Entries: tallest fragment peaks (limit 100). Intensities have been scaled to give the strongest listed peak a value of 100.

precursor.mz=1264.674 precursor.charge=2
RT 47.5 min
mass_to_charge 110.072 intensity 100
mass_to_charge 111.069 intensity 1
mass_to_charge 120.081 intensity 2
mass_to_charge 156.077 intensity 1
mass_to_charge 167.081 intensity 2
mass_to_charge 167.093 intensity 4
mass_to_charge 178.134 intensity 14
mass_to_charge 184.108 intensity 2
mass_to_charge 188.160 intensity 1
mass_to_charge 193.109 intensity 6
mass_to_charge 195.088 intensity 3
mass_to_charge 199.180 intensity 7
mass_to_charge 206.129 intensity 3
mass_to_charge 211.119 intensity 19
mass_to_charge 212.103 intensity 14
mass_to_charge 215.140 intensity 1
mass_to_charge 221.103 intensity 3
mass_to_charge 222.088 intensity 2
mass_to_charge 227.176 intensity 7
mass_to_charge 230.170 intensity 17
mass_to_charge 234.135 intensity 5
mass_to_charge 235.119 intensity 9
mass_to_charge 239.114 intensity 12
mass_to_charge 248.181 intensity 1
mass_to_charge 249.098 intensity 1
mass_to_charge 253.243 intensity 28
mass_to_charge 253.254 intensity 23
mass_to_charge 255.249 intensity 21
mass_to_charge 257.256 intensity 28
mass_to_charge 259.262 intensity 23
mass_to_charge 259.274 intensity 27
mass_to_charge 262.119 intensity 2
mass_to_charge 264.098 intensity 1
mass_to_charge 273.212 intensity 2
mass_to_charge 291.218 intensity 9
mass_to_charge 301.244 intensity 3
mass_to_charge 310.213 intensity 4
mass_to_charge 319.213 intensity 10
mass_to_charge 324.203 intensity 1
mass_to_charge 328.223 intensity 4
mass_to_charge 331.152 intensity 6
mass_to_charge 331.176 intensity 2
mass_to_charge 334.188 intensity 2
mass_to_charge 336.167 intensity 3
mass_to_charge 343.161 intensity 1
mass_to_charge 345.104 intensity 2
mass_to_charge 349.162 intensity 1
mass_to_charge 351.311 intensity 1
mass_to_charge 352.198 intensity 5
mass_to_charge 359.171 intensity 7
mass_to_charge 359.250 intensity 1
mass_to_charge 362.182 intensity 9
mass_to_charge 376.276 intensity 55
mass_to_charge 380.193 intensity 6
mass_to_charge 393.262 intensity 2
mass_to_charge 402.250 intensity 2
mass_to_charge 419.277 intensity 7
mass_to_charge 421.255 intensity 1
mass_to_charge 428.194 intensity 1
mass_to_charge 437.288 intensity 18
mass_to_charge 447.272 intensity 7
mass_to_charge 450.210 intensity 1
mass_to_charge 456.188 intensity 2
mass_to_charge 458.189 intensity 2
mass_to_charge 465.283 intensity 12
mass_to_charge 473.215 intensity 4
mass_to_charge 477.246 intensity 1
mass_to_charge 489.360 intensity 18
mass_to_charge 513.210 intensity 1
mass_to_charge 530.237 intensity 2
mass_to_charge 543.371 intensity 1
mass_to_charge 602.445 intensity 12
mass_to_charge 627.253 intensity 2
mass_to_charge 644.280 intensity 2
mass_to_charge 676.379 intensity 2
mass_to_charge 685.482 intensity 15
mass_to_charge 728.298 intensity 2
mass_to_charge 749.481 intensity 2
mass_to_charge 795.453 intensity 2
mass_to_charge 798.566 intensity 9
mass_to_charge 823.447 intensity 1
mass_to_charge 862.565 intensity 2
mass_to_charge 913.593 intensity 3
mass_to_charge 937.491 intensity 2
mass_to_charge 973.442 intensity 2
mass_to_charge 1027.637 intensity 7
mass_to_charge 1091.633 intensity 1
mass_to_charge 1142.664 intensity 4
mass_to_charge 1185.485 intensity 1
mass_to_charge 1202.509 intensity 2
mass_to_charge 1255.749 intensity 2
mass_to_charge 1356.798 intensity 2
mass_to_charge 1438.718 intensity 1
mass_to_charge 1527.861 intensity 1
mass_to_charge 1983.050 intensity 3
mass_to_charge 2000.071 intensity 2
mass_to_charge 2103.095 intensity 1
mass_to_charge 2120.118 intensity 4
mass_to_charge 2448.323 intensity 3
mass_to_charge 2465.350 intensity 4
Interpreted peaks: y1 (376.276) | y2 (489.360) | y3 (602.445) | y4 (749.481) | y5 (862.565) | y7 (1091.633) | b2 (227.176) | b3 (328.223) | b4 (465.283) | b6 (676.379) | b7 (823.447) | b8 (937.491) | y1-NH3 (359.250) | y4-CH4SO (685.482) | y5-CH4SO (798.566) | y6-CH4SO (913.593) | y7-CH4SO (1027.637) | y8-CH4SO (1142.664) | y9-CH4SO (1255.749) | y10-CH4SO (1356.798) | y12-CH4SO (1527.861) | y16-CH4SO (2000.071) | b3-H2O (310.213) | b4-H2O (447.272) | a2 (199.180) | a4 (437.288) | a7 (795.453) | int ITH-H2O (334.188) | int THP (336.167) | int LDN (343.161) | int DND (345.104) | int HPN (349.162) | int ITH (352.198) | int PNF (359.171) | int THPN (450.210) | int LDND (458.189) | int PNFN (473.215) | int PNFNG (530.237) | int PNFNGN (644.280) | immonium H (110.072) | immonium F (120.081) | whole tag (230.170)
Proposed sequence: IITHPNFNGNTLDNDIM[Oxidation]LIK[TMT6plex]
Confidence in the match: secure, 99%
PTMs: oxidation on M17 and a TMT 6/10/11-plex tag on K20; Elemental formula: C109[13C]4H183N28[15N]O34S; Monoisotopic mass: 2527.3307 Da; Explained intensity: 50%; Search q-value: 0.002; Source protein: Trypsin (P00761); Order not shown by the fragments: P5-N6, G9-D13, N14-D15

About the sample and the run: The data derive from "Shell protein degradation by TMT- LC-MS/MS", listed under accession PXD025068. The sample is from Spondylus gaederopus. Experimental condition: material: shell powder; extract: intracrystalline proteins, acid-soluble and acid-insoluble matrix combined; treatment: artificial ageing by heating at 110 °C; tmt channels: heating times 0, 1, 2, 4, 8, 16, 24, 48, 96, 240 h plus blank. Enzyme: trypsin. MS used: Q Exactive HF.